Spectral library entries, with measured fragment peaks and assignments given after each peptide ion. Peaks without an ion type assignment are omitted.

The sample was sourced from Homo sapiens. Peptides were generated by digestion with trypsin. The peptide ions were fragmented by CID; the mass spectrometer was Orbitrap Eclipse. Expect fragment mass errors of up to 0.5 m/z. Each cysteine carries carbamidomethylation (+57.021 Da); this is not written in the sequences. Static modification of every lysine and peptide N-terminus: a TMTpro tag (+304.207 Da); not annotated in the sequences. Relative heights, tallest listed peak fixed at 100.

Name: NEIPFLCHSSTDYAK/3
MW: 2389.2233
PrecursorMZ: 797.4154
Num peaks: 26
451.31 23 y1
522.40 37 y2
548.21 27 b2
606.91 26 y8++
658.38 24 b8++
661.35 57 b3
685.44 60 y3
686.88 31 y9++
701.82 44 b9++
736.44 27 b10-H2O++
745.40 10 b10++
844.52 18 b12-H2O++
853.52 100 b12++
865.62 35 y12++
901.55 24 y5
905.53 28 b5
922.13 18 y13++
935.06 53 b13++
970.47 38 b14++
988.55 45 y6
1018.66 23 b6
1075.56 44 y7
1076.60 10 y7 M+1
1178.61 32 b7
1179.61 10 b7 M+1
1212.61 10 y8
Estimated confidence: 99%